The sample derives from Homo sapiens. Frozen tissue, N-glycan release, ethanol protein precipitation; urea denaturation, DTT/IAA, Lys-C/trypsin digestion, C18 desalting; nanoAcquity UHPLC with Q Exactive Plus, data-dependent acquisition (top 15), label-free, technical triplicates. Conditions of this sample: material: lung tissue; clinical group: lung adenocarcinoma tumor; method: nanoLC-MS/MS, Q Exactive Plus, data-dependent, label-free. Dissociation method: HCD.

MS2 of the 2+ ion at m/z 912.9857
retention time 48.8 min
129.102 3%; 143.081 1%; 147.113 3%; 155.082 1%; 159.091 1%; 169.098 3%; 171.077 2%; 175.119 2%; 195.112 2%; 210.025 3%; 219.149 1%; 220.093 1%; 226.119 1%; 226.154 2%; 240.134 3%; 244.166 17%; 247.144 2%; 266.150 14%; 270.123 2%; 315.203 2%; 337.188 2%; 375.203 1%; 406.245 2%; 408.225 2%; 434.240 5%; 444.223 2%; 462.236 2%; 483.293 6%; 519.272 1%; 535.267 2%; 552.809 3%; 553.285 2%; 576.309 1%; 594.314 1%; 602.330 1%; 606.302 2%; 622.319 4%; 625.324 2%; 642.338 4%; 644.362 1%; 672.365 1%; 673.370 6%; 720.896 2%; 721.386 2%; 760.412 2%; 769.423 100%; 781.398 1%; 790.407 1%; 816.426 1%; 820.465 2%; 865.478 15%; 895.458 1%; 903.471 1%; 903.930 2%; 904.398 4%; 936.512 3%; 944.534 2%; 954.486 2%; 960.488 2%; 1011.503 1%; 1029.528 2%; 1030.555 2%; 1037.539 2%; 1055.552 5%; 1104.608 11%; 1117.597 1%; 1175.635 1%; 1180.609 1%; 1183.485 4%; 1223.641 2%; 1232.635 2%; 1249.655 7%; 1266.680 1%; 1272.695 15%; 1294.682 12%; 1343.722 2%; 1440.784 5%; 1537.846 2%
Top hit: WTPPAPAPAAPPSTPAAPK
Estimated confidence: secure
Matched intensity: 69%
Backbone bonds with an ion: 12 of 18
Observed mass: 1823.957 Da
Order not shown by the fragments: W1-T2, P8-A9, P11-T14, P15-A16
Peak assignments:
147.113: y1+
244.166: y2+
315.203: y3+
483.293: y5+
865.478: y9+
936.512: y10+
1104.608: y12+
552.809: y12++
1175.635: y13+
1272.695: y14+
1343.722: y15+
672.365: y15++
1440.784: y16+
720.896: y16++
1537.846: y17+
769.423: y17++
553.285: b5+
960.488: b10+
129.102: y1-H2O+
226.154: y2-H2O+
760.412: y17-H2O++
270.123: b2-H2O+
535.267: b5-H2O+
143.081: int AA
169.098: int PA
195.112: int PP
240.134: int APA
266.150: int PPA
337.188: int PAPA
408.225: int PAPAA
434.240: int PPAPA
159.091: immonium W